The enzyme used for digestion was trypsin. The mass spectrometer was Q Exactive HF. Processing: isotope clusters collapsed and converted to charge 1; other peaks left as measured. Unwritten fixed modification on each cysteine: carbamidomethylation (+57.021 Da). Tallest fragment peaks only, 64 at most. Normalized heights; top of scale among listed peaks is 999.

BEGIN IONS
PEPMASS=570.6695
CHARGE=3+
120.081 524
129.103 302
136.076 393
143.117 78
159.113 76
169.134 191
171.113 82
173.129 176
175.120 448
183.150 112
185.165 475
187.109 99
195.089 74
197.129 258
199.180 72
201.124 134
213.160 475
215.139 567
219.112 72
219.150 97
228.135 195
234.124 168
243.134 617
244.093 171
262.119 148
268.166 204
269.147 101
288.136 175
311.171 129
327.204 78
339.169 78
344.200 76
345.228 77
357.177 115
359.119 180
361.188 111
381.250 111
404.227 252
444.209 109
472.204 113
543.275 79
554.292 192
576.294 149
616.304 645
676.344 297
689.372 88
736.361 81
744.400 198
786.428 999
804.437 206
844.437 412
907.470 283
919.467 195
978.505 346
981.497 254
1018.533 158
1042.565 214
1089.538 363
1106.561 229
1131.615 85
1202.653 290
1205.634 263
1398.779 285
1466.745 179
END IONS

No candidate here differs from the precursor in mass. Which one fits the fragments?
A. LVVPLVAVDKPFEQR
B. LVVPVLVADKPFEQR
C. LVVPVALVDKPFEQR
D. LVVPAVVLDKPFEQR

Answer C: LVVPVALVDKPFEQR.

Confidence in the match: 99%
Assignments:
175.12: y1 +R
676.34: y5
804.44: y6 +K
919.47: y7 +D
1018.53: y8 +V
1131.62: y9 +L
1202.65: y10 +A
1398.78: y12 +PV
213.16: b2 +LV
786.43: y6-H2O
185.17: a2
268.17: int PVA
381.25: int PVAL
120.08: immonium F